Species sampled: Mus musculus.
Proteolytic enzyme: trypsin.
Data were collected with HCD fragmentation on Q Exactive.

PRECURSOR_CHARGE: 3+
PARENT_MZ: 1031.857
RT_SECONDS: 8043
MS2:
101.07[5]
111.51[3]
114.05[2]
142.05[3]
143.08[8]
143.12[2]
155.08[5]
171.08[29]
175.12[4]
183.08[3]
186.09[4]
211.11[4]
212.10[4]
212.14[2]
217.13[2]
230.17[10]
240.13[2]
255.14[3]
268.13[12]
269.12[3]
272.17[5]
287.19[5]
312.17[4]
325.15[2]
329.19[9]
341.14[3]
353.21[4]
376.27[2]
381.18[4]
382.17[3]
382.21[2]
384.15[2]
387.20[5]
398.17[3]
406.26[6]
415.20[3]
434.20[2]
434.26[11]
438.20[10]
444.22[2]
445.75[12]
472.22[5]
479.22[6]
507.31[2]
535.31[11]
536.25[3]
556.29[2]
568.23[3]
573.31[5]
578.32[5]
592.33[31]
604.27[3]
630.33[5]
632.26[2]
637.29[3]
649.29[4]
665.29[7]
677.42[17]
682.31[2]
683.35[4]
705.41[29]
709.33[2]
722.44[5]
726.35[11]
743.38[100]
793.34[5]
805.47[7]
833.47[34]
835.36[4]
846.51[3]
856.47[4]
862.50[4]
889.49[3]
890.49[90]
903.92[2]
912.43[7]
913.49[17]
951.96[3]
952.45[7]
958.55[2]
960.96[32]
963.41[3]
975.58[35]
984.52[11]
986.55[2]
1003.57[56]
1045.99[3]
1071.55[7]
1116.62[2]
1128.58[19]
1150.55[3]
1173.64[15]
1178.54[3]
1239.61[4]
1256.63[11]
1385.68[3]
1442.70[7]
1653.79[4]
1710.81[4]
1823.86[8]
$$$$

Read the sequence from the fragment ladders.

Precursor record: m/z 1031.857 | charge 3+ | neutral mass 3092.549 Da.

y series, C-terminal residue first, counted from water plus a proton (19.018):
y1 175.12: +156.10 = R
y2 272.17: +97.05 = P
y3 329.19: +57.02 = G
y5 573.31: +244.12 = a gap (could be F + P, or L/I + M, in either order)
y6 630.33: +57.02 = G
y7 743.38: +113.05 = P(+15.99)
y8 856.47: +113.09 = L/I
y9 913.49: +57.02 = G
y10 984.52: +71.03 = A
y11 1071.55: +87.03 = S
y12 1128.58: +57.03 = G
y13 1256.63: +128.05 = Q
y14 1385.68: +129.05 = E
y15 1442.70: +57.02 = G
y17 1653.79: +211.09 = a gap (could be N + P, in either order)
y18 1710.81: +57.02 = G
y19 1823.86: +113.05 = P(+15.99)
From the last y ion up to MH+: 1269.70 = a stretch that the mass alone does not identify

b series read N-terminus first; origin at a proton (1.007):
b1 287.19: +286.18 = G with the terminal +229.16
b2 434.26: +147.07 = F
b3 535.31: +101.05 = T
b4 592.33: +57.02 = G
b5 705.41: +113.08 = L/I
b6 833.47: +128.06 = Q
b7 890.49: +57.02 = G
b8 1003.57: +113.08 = L/I
b9 1116.62: +113.05 = P(+15.99)
b10 1173.64: +57.02 = G

Between the cleavages of b 1173.64 and y 1823.86, by the precursor mass: 97.06 = P

Reading, N- to C-terminus: [TMT6plex]-GFTGLQGLP[Oxidation]GPP[Oxidation]G[211.09 Da]GEQGSAGLP[Oxidation]G[244.12 Da]GPR (unresolved stretches are given as masses). Leu and Ile weigh the same, so both are written L.

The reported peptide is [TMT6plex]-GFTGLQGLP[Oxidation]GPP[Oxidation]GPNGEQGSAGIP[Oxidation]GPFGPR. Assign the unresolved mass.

Gap 211.09 -> PN (211.096)
Gap 244.12 -> PF (244.121)
The peptide's calculated mass is 3092.552 Da.

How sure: probable
Marked peaks: 101.07 is imm(Q), 143.08 is int(P[Oxidation]G-CO), 155.08 is int(GP), 171.08 is int(P[Oxidation]G), 175.12 is y_1, 186.09 is int(QG), 211.11 is int(PP[Oxidation]), 212.10 is int(PN), 230.17 is intact tag, 255.14 is y_2-NH3, 268.13 is int(P[Oxidation]GP), 269.12 is int(GPN), 272.17 is y_2, 287.19 is b_1, 312.17 is y_3-NH3, 325.15 is int(GPP[Oxidation]G), 329.19 is y_3, 381.18 is int(P[Oxidation]GPP[Oxidation]), 382.17 is int(P[Oxidation]GPN), 398.17 is int(PNGE), 406.26 is a_2, 415.20 is int(P[Oxidation]GPF), 434.26 is b_2, 438.20 is int(P[Oxidation]GPP[Oxidation]G), 472.22 is int(P[Oxidation]GPFG), 479.22 is int(PP[Oxidation]GPN), 507.31 is a_3, 535.31 is b_3, 536.25 is int(PP[Oxidation]GPNG), 556.29 is y_5-NH3, 568.23 is int(P[Oxidation]GPNGE), 573.31 is y_5, 592.33 is b_4, 630.33 is y_6, 677.42 is a_5, 705.41 is b_5, 726.35 is y_7-NH3, 743.38 is y_7, 805.47 is a_6, 833.47 is b_6, 856.47 is y_8, 862.50 is a_7, 890.49 is b_7, 903.92 is y_19-NH3^2, 912.43 is y_19^2, 913.49 is y_9, 951.96 is y_20-H2O^2, 952.45 is y_20-NH3^2, 960.96 is y_20^2, 975.58 is a_8, 984.52 is y_10, 986.55 is b_8-NH3, 1003.57 is b_8, 1045.99 is y_22^2, 1071.55 is y_11, 1116.62 is b_9, 1128.58 is y_12, 1173.64 is b_10, 1239.61 is y_13-NH3, 1256.63 is y_13, 1385.68 is y_14, 1442.70 is y_15, 1653.79 is y_17, 1710.81 is y_18, 1823.86 is y_19